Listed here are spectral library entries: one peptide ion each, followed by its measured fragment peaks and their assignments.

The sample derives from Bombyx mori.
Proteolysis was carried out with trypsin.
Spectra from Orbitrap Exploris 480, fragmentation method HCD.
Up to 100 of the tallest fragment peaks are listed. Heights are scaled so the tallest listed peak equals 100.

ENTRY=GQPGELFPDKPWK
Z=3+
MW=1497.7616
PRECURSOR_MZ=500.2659
        mz       Int. assignment
================================
   152.035         20
   155.082         27
   158.093         13         a2
   159.092         26     imm. W
   169.061         34     b2-NH3
   169.134         87
   170.061          4
   171.114          4
   173.129          8
   175.100          3
   175.119         82
   183.149          5
   185.165         14
   186.088         41         b2
   187.071          5
   197.106          3
   197.129        100
   199.108          3
   199.181         11
   201.124          5
   209.092          7
   213.088          4
   213.160          6
   215.139         10
   217.136          6
   226.119          9
   227.103          4
   227.176         29
   228.286          4
   232.141          5
   233.165          4
   243.134          9
   244.094          6
   244.131          9
   254.151          5
   257.162         44
   261.156         22
   272.169          5
   273.133          4
   274.189          5
   282.217          5
   284.125         52 internal-PGE
   300.157         11 internal-GEL
   301.128          8
   302.137          5
   310.214         12
   312.120         19
   326.172          4
   326.246          7
   330.130          6
   333.194          7         y2
   341.183         18 internal-PDK
   357.177          4
   369.216         10
   370.248         10
   383.153         15
   385.715          9       y6²⁺
   387.273          4
   397.209         27 internal-PGEL
   428.264         10
   430.246         34         y3
   438.568          5      y11³⁺
   438.904          6  y11³⁺ M+1
   439.254          9
   440.209          4
   447.237         10
   482.346          4
   483.330         25
   488.251          5 internal-FPDK
   492.258          3
   516.285         11
   544.277         10 internal-PGELF
   553.301         12
   558.340         16         y4
   561.277         16
   567.267          5
   568.263          4
   572.775          4
   575.335          8
   608.819          4      y10²⁺
   624.320          7 internal-PDKPW
   657.347          7      y11²⁺
   672.314         10
   673.309          6
   690.322         49
   703.396          8
   739.377          3
   753.362          5
   754.356          5
   770.422         54         y6
   788.375          4
   803.409         17
   860.432          6
   869.421          4
   873.494          5
   886.441         29
   917.490         22         y7
  1030.579          7         y8
  1216.630         10        y10
  1217.648          4
Confidence in the match: 90%

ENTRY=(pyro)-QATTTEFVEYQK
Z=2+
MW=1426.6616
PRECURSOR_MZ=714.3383
        mz       Int. assignment
================================
   155.082         10         a2
   157.098         23
   159.077          8
   167.082         31
   173.092         16 internal-AT
   175.108         17 internal-TT-CO
   175.121         15
   181.097         12
   183.076         12         b2
   185.092         72 internal-TT-H2O
   186.124          8
   201.123         11 internal-VE-CO
   203.103         19 internal-TT
   213.088         11 internal-TE-H2O
   214.120          6
   215.139          6
   219.150          9 internal-FV-CO
   229.119         15 internal-VE
   231.096         15 internal-TE
   238.120          7
   239.151          6
   240.134         12
   242.114          7
   244.094          9
   244.166         11
   247.109         11
   247.145         14 internal-FV
   254.150          6
   256.128         12         a3
   257.161         19     y2-H2O
   258.145         46     y2-NH3
   262.141         12
   265.118         12
   266.115         11     b3-H2O
   268.132         13
   272.168          9
   275.104         12
   275.172         37         y2
   277.119         11 internal-EF
   284.124         29         b3
   286.142          9
   292.130         28 internal-YQ
   299.141         17
   314.136          9
   321.156          6
   323.136          8
   327.134         14
   339.167         14
   341.146          7
   349.151         37
   357.178          6         a4
   358.178          8 internal-EFV-H2O
   367.162         59     b4-H2O
   376.190         26 internal-EFV
   377.172          7
   378.168         16 internal-TEF
   384.157         33
   385.172         12         b4
   392.181          7 internal-VEY
   403.207         12
   406.174          8
   424.183         16
   432.189         16
   438.236         66         y3
   450.200        100
   468.209         66     b5-H2O
   469.236          7
   477.235          8 internal-TEFV
   486.296         11
   490.252          8
   505.232          7 internal-EFVE
   539.255          8 internal-FVEY
   549.268         20     y4-H2O
   550.252          7     y4-NH3
   554.774         10
   561.286         10
   567.279         68         y4
   579.241         18
   580.270          8
   597.253         36     b6-H2O
   615.262          8         b6
   651.345          7
   666.347         50         y5
   668.297          6
   682.367         11
   696.334          9
   709.862          6
   724.352         20
   726.313          8
   762.334          6         b7
   796.381          6
   802.428          9
   813.417         88         y6
   837.428          8
   924.462         17
   925.449          8
   942.460         65         y7
  1043.506         47         y8
  1144.571          6
  1254.567          8
Confidence in the match: 99%

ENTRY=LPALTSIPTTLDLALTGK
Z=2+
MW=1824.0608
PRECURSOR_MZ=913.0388
        mz       Int. assignment
================================
   155.083          3
   159.093          7
   169.098         24 internal-PA
   171.113          5
   175.120         10
   181.063          3
   183.075          3
   183.150         19         a2
   185.129          3 internal-AL
   186.125          9     y2-H2O
   187.108          4     y2-NH3
   191.117          3
   199.181          4
   201.124          6 internal-SI
   204.135         10         y2
   211.144         23         b2
   215.140          7 internal-LT
   227.104          3
   227.176          4
   228.287          8
   240.134          5
   242.150          4
   258.146          4
   270.148          3
   272.173          5
   282.182         67         b3
   284.163          6
   296.198          3
   300.158          5 internal-PTT
   305.183         15         y3
   331.212          3
   351.203          6
   365.221         20
   367.272         20         a4
   383.230         18 internal-PALT
   395.272         10         b4
   397.249          4
   413.242          5 internal-IPTT
   418.269          9         y4
   452.246         12
   464.291          5
   470.266          8 internal-PALTS
   478.307          5     b5-H2O
   489.304         15         y5
   496.319          6         b5
   510.251          4
   514.288          4
   528.266         17 internal-PTTLD
   543.262          4
   547.322         13
   565.335         30      y11²⁺
   568.345          4
   583.347         13         b6
   584.359          5
   602.394         14         y6
   603.389          3
   623.339          3
   641.356          8 internal-PTTLDL
   650.428          5
   656.342          4
   660.409          4
   668.440          8         a7
   678.416         12     b7-H2O
   679.428          4
   694.385          6
   696.427         10         b7
   712.395         14
   717.422          5         y7
   794.468          4
   807.463          5
   825.479         10
   856.997          3
   895.532          4
   908.508          4
   926.524          7
   931.552          3         y9
   995.545          3
   997.528          3
  1013.575          3
  1032.607          6        y10
  1073.595          3
  1096.574          5
  1111.646         10    y11-H2O
  1113.660          4
  1119.642          3
  1120.590          4
  1129.650        100        y11
  1129.959          5
  1179.624          4
  1223.690          4        b12
  1242.742          9        y12
  1309.686          3
  1329.767         11        y13
  1331.765          4
  1412.834          4
  1430.808         14        y14
  1438.762          3
  1463.818          4
  1614.898          5
  1615.942          5
Confidence in the match: 99%

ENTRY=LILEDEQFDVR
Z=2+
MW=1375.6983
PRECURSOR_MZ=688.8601
        mz       Int. assignment
================================
   143.118          5
   146.063         12
   147.113         14
   153.066         22
   156.078          4
   158.093         11     y1-NH3
   159.077          6
   159.093          8
   171.113          7
   173.129          5
   175.119         78         y1
   181.097         12
   191.083          4
   193.098          6
   195.113          8
   199.181        100         a2
   201.125          6
   209.093         50
   213.125          6
   215.139         15
   217.137          7
   227.176         55         b2
   229.120          5
   239.086         16
   243.134         12
   244.167          6
   251.151          5
   257.096         26
   258.146          7
   267.150         16
   271.177         14
   274.188         53         y2
   285.092          6
   288.204         12
   295.145         25
   314.100          7
   318.182         12
   358.163          6 internal-LED
   360.159          5
   367.144         12
   385.155         34
   389.209          5
   393.160          4
   394.214         19
   402.217          6
   407.215          7
   419.141          5
   419.245         17
   437.151         13
   437.257          5
   455.156          6
   465.149          6
   465.249         12
   483.154         10
   508.185          8
   526.195         17
   534.167          5
   536.285          8         y4
   550.285         46
   552.178         16
   570.187         19
   580.173         26
   598.183         61
   647.317          5     y5-NH3
   651.243          8
   661.320         11
   664.348         15         y5
   664.792          4
   669.257         10
   670.272          6
   670.404         10
   679.330         83
   679.781         17
   697.246         10
   775.373          4     y6-H2O
   778.398         87
   788.382          6
   793.387         20         y6
   796.401          5
   808.273          8
   813.423         95
   826.292         17
   858.396          7
   893.425         23
   903.412          4
   908.413         46         y7
   912.498          7
   946.463         11
   973.413         28
   983.529         12
  1018.433         26
  1020.428          8     y8-NH3
  1030.472         12
  1037.456         53         y8
  1082.612          6
  1091.491          6
  1119.482         12
  1127.657          6
  1150.541         90         y9
  1263.622          5        y10
Confidence in the match: 99%